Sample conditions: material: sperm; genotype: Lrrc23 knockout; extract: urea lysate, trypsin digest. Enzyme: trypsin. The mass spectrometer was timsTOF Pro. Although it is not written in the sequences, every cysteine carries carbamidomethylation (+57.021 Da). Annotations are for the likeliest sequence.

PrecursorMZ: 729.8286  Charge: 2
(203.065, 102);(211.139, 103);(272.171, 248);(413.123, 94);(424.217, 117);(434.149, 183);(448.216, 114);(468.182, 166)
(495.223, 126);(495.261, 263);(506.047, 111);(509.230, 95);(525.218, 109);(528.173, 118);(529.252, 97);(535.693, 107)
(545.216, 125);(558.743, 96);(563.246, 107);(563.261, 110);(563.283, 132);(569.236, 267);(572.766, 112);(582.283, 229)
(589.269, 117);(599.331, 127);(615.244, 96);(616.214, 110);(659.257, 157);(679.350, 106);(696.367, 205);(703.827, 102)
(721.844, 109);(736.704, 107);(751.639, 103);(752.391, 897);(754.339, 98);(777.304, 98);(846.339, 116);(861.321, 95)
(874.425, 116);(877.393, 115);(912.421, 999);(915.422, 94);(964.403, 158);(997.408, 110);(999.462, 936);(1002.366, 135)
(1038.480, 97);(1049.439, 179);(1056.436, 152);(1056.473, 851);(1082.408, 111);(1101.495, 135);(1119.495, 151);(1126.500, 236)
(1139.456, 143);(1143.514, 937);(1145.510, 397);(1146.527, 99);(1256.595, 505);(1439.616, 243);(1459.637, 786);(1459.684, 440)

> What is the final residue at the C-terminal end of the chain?
K (lysine).

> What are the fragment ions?
203.07 [b(2)], 424.22 [y(4)], 495.26 [y(5)], 563.25 [y(12)-H2O++], 582.28 [y(6)], 752.39 [y(8)], 912.42 [y(9)], 964.40 [b(10)], 999.46 [y(10)], 1038.48 [y(11)-H2O], 1056.47 [y(11)], 1126.50 [y(12)-NH3], 1143.51 [y(12)], 1256.60 [y(13)]

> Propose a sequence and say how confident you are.
- SDISGSCGISAGGYK (confidence 99%)

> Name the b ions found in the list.
b2 and b10.

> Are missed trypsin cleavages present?
None.